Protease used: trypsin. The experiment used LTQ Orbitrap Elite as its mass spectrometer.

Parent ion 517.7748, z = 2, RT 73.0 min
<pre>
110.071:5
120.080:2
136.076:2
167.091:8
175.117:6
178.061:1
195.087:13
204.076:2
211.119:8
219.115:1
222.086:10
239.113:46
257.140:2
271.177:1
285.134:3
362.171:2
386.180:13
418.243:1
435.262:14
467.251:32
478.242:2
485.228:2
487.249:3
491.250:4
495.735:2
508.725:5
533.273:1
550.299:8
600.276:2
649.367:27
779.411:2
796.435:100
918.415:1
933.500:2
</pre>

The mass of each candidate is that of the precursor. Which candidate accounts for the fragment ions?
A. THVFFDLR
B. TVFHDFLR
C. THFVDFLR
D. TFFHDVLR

Choice C, THFVDFLR.

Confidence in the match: very high
Annotation: imm(H) at 110.071, imm(F) at 120.080, y1 at 175.117, a2 at 211.119, b2 at 239.113, int HF-CO at 257.140, y2-NH3 at 271.177, int HF at 285.134, int FVD at 362.171, b3 at 386.180, y3-NH3 at 418.243, y7²⁺ at 467.251, y4-NH3 at 533.273, y4 at 550.299, b5 at 600.276, y5 at 649.367, y6-NH3 at 779.411, y6 at 796.435, y7 at 933.500